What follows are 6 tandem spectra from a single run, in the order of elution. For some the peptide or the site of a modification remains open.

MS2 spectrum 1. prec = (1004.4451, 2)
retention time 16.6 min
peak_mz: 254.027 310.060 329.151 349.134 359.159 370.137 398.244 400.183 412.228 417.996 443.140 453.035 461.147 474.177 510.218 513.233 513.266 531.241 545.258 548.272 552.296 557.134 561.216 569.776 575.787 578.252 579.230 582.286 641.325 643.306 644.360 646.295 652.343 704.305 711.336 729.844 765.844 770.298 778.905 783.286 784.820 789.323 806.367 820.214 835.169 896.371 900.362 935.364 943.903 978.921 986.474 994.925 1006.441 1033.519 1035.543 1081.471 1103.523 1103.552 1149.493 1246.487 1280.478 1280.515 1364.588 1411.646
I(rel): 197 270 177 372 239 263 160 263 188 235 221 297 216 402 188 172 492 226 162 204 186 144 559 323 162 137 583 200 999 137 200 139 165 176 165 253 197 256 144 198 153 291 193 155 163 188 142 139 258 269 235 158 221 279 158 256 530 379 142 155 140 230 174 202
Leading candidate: VDNALQSGNSQESVTEQDS
Confidence: 0.85
Fragment annotation: 329.151 = b3, 349.134 = y3, 359.159 = int(TEQ), 400.183 = b4, 461.147 = y4-NH3, 513.266 = b5, 561.216 = y5-H2O, 579.230 = y5, 641.325 = b6, 711.336 = b7-NH3, 1280.515 = y12, 1411.646 = b14-H2O

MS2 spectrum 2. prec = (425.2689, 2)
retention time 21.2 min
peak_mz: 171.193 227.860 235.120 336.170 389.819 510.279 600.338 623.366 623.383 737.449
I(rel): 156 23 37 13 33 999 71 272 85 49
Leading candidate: LLIPHTR
Confidence: 0.55
Close rivals: LLLPHTR [0.15]
Fragment annotation, assuming the first: 235.120 = int(PH), 510.279 = y4, 623.366 = y5

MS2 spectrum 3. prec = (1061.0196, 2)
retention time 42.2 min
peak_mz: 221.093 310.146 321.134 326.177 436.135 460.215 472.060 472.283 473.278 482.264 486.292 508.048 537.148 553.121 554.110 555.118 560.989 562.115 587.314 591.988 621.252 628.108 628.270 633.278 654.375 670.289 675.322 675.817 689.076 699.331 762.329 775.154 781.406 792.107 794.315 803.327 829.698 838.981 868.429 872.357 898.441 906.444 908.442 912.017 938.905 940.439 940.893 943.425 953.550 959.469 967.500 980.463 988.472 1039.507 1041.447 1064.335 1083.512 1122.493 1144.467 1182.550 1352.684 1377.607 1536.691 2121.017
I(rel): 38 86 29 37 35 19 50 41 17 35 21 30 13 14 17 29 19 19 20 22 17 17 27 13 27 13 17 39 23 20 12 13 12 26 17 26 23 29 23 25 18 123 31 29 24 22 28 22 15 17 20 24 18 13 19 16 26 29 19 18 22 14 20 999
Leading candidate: TPE[-18.0106]VTC[+57.0215]VVVDVSHEDPEVK
Confidence: 0.20
Close rivals: T[-18.0106]PEVTC[+57.0215]VVVDVSHEDPEVK [0.15]
Fragment annotation, assuming the first: 310.146 = b3, 472.283 = y4, 587.314 = y5, 670.289 = b6, 699.331 = y6-NH3, 868.429 = b8, 906.444 = y16 2+, 940.439 = y8, 967.500 = b9, 1039.507 = y9, 1352.684 = y12, 2121.017 = precursor

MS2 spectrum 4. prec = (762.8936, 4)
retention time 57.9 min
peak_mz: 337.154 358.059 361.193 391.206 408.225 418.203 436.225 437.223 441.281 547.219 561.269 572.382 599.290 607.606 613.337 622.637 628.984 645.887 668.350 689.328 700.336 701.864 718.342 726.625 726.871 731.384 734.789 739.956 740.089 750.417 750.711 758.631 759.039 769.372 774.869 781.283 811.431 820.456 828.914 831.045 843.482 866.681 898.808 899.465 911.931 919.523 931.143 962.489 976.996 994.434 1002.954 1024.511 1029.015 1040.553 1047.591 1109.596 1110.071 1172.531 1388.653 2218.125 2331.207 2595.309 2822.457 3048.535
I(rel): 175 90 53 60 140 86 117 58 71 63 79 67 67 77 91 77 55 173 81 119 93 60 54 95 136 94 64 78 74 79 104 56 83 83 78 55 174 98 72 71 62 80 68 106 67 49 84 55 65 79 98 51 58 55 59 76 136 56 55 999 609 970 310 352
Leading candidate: EPQVYTLPPSREEMTKN[+0.9840]QVSLTC[+57.0215]LVK
Confidence: 0.60
Close rivals: EPQVYTLPPSREEMTKNQVSLTC[+57.0215]LVK with an M+1 precursor [0.10]
Fragment annotation, assuming the first: 337.154 = b3-H2O, 361.193 = int(MTK), 436.225 = b4-H2O, 599.290 = b5-H2O, 700.336 = b6-H2O, 718.342 = b6, 758.631 = precursor-NH3 4+, 811.431 = y21 3+, 820.456 = y7, 898.808 = y23 3+, 919.523 = y8, 1047.591 = y9, 2218.125 = y19, 2331.207 = y20, 2595.309 = y22, 2822.457 = y24, 3048.535 = precursor

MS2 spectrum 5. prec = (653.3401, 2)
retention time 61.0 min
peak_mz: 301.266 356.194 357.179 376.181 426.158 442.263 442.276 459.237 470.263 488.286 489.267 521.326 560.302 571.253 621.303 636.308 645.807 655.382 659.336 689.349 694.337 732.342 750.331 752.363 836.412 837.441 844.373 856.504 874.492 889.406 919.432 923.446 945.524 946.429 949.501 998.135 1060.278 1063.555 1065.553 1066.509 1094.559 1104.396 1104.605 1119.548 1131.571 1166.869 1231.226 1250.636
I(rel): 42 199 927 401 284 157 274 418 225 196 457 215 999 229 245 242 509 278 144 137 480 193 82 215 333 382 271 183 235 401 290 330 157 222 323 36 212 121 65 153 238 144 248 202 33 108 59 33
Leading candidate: LENLFEALNN[+0.9840]K
Confidence: 0.70
Close rivals: LENLFEALN[+0.9840]NK [0.30]
Fragment annotation, assuming the first: 357.179 = b3, 376.181 = y3, 470.263 = b4, 489.267 = y4, 560.302 = y5, 689.349 = y6, 836.412 = y7, 949.501 = y8, 1063.555 = y9

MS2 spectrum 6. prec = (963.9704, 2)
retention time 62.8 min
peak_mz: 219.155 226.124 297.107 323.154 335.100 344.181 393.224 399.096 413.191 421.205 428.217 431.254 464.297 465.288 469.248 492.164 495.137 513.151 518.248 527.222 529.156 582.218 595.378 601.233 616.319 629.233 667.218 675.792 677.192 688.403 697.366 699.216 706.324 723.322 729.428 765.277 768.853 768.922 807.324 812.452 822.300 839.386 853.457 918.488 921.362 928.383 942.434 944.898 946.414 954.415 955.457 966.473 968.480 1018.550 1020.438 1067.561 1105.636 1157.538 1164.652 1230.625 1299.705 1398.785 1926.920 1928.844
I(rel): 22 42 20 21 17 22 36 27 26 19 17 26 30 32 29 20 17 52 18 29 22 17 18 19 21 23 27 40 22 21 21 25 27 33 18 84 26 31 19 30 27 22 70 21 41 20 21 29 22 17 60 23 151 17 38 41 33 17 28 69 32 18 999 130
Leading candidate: C[+57.0215]C[+57.0215]PQ[-17.0265]VHGVVNDTIAFVK
Confidence: 0.40
Fragment annotation: 529.156 = b4, 675.792 = b12 2+, 723.322 = b13-H2O 2+, 765.277 = b6, 822.300 = b7, 921.362 = b8, 955.457 = precursor-NH3 2+, 1020.438 = b9, 1105.636 = y10, 1299.705 = y12, 1398.785 = y13, 1926.920 = precursor

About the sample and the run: Enzyme used for proteolysis: trypsin. Source instrument: Q Exactive.